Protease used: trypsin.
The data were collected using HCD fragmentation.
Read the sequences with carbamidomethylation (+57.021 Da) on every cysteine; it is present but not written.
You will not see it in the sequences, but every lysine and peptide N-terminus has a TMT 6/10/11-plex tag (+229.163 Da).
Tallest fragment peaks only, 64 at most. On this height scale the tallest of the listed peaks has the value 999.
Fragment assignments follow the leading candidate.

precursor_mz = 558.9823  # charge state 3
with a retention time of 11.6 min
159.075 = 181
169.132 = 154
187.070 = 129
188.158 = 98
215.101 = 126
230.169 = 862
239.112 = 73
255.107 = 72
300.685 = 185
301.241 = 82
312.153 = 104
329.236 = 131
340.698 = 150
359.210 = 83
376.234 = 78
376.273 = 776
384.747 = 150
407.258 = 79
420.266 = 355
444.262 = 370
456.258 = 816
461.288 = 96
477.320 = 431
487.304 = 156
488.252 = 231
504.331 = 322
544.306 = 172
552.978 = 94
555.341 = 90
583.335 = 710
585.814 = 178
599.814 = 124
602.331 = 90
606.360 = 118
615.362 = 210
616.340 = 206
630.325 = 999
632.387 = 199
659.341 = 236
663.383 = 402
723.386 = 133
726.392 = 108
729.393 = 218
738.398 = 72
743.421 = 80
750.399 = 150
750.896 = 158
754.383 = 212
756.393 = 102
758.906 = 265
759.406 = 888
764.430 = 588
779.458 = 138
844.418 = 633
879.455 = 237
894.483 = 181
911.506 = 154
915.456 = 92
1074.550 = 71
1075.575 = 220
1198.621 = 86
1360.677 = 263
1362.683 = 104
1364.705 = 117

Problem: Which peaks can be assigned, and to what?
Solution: TG internal (159.075) | GE internal (187.070) | VD internal (215.101) | cleaved tag (230.169) | b3++ (300.685) | a1 (301.241) | PVD internal (312.153) | b1 (329.236) | b4-NH3++ (340.698) | y1 (376.273) | b2 (444.262) | b6++ (456.258) | y2 (477.320) | prec-H2O+++ (552.978) | b3-NH3 (583.335) | b9++ (599.814) | y3 (606.360) | y9++ (616.340) | y4 (663.383) | y5 (764.430) | b5-NH3 (779.458) | y6 (879.455) | b6-NH3 (894.483) | b6 (911.506) | y8 (1075.575) | b9 (1198.621)

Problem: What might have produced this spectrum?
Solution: VDRPVDTGETK 99%

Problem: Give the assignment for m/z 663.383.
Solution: m/z 663.383 is y4: the last 4 residues (GETK), charge 1+.